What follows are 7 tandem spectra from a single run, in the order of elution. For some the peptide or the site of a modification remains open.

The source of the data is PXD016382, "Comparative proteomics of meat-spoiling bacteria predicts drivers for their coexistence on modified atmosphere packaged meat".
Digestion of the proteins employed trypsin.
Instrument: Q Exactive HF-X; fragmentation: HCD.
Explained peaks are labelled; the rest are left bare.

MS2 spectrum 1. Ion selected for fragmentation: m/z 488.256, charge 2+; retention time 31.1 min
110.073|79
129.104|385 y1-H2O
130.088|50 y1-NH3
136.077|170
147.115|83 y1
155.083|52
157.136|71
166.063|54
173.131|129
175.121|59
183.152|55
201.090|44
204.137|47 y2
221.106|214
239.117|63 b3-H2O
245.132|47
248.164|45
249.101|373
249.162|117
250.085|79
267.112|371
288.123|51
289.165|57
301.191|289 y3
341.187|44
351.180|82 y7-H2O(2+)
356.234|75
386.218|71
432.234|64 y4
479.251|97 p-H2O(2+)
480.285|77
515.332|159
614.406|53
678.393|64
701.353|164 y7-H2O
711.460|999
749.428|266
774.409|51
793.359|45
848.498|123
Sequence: QAGSSIMPGK 90%
Molecular formula: C40H70N12O14S
Backbone bonds with an ion: 4 of 9
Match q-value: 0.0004
Stretches of unproven order: Q1-I6

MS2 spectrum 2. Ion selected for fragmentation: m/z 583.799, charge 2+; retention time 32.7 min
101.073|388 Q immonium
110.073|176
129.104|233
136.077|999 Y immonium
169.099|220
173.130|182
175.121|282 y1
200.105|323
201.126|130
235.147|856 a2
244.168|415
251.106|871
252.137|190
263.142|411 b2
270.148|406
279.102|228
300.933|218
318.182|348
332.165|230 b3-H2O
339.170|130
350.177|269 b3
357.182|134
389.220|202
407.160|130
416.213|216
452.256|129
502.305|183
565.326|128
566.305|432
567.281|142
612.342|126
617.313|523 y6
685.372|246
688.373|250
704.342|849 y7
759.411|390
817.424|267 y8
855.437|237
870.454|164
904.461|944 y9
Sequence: VYSLSGGEAQR 80% or something else 20%

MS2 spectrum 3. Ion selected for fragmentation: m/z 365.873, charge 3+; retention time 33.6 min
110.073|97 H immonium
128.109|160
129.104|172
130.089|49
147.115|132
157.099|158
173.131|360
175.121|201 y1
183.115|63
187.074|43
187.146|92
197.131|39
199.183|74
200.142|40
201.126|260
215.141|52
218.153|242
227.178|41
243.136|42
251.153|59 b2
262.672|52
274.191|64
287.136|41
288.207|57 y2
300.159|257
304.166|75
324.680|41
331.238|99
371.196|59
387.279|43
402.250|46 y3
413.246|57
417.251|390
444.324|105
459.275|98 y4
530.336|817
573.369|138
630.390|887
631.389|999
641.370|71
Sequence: HLIDGTGNLR 90%
Molecular formula: C46H78N16O15
Backbone bonds with an ion: 5 of 9
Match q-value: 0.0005
Stretches of unproven order: H1-L2, I3-T6

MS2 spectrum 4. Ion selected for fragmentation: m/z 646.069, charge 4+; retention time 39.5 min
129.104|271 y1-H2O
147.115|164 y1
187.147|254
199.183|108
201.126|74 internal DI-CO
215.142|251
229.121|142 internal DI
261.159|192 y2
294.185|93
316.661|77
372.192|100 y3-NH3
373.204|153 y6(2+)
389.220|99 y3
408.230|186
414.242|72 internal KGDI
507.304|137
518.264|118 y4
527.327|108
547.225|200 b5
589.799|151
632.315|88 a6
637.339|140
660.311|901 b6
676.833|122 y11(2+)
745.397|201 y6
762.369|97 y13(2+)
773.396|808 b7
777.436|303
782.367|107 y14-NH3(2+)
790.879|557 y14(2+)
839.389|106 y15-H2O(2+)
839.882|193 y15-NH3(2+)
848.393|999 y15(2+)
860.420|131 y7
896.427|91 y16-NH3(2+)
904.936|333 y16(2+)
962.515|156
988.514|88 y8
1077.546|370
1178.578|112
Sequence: MDKGDIIIDGGNSNYKDNLEQNK 99%
Molecular formula: C107H173N31O41S
Backbone bonds with an ion: 14 of 22
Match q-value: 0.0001
Stretches of unproven order: M1-D5, G11-N12, S13-Y15, N18-L19
Looks chimeric with: LTDGQGNVVNFK (2+), giving b2 215.14, y2 294.19, y3 408.23, y7 777.44, y9 962.52, y10 1077.55

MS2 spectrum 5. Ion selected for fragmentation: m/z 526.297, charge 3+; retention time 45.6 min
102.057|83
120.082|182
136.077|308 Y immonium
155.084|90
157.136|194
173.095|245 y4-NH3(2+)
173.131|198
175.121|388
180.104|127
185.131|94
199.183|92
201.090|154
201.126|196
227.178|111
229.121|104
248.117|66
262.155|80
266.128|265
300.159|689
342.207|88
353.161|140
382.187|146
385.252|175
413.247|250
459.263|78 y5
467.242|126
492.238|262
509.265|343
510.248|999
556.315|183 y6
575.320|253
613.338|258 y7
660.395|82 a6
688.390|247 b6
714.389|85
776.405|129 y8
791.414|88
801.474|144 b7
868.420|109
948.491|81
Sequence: RLSSMILYGPPGTGK 90%
Molecular formula: C70H117N19O20S
Backbone bonds with an ion: 5 of 14
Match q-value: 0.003
Stretches of unproven order: R1-I6, P11-K15

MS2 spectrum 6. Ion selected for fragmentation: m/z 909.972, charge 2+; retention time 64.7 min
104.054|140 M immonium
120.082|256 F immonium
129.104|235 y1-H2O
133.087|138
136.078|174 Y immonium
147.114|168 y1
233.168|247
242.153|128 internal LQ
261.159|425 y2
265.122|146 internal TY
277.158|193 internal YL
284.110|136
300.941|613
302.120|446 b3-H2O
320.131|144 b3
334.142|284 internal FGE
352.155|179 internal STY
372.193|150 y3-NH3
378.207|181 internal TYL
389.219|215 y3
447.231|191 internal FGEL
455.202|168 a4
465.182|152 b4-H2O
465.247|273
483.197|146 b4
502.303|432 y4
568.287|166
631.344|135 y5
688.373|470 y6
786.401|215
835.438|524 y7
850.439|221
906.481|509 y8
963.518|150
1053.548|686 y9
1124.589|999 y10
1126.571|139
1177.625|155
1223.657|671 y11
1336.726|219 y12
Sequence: MSTYLVAFAFGELQNK 99%
Molecular formula: C84H127N19O24S
Backbone bonds with an ion: 13 of 15
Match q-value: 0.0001
Stretches of unproven order: M1-T3

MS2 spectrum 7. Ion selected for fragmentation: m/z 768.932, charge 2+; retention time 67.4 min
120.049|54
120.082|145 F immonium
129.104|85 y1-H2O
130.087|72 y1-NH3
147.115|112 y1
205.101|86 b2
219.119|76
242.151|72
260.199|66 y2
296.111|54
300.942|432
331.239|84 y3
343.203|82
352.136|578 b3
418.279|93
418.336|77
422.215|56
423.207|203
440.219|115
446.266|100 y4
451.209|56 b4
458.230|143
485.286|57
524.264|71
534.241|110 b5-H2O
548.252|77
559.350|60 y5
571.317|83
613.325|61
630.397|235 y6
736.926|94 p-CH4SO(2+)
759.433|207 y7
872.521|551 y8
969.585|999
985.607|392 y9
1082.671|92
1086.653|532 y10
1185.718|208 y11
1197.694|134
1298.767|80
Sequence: FGM(+15.99)VTILEALDALK 99%
Molecular formula: C70H117N15O21S
Backbone bonds with an ion: 12 of 13
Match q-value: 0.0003
Stretches of unproven order: F1-G2